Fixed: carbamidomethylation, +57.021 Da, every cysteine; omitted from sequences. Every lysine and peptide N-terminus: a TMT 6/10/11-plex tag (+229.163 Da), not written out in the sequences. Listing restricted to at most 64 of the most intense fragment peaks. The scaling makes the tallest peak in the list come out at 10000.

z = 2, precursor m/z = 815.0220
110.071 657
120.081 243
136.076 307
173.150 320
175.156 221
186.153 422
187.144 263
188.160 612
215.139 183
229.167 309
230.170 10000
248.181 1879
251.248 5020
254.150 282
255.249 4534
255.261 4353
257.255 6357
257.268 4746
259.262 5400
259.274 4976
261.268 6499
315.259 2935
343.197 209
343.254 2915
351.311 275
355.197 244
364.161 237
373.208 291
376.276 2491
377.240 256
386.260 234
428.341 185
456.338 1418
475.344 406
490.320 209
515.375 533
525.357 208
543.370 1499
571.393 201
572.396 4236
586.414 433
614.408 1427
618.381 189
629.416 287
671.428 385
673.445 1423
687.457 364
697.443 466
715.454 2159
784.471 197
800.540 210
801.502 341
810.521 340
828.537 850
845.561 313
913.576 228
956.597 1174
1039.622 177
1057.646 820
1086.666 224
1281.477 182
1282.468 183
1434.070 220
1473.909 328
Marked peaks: 376.276 y1 +K, 475.344 y2 +V, 572.396 y3 +P, 673.445 y4 +T, 801.502 y5 +Q, 1086.666 y8 +ATL, 343.254 b1 +I, 456.338 b2 +L, 543.370 b3 +S, 614.408 b4 +A, 715.454 b5 +T, 828.537 b6 +L, 956.597 b7 +Q, 1057.646 b8 +T, 784.471 y5-NH3, 525.357 b3-H2O, 697.443 b5-H2O, 810.521 b6-H2O, 315.259 a1, 428.341 a2, 515.375 a3, 586.414 a4, 687.457 a5, 800.540 a6, 343.197 int TLQ, 373.208 int LSAT, 230.170 intact tag
Interpretation: ILSATLQTPVK (confidence 0.99)
Modifications: only the fixed ones; Chemical formula: C69[13C]8H135N15[15N]2O20; Bonds covered: 10 of 10; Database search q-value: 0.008; Observed mass: 1628.029 Da; Peptide ends: one end was not made by the enzyme; Order not fixed by the main ion series: none

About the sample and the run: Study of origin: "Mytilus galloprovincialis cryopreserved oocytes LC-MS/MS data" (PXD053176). Species: Mytilus galloprovincialis. Experimental condition: material: oocytes; multiplexed conditions: seawater control, DMSO 1.5 M, ethylene glycol 1.5 M, each cryoprotectant with flash freezing or monitored slow freezing; fraction: 8. Proteolysis was carried out with trypsin. Instrument | LTQ Orbitrap Elite.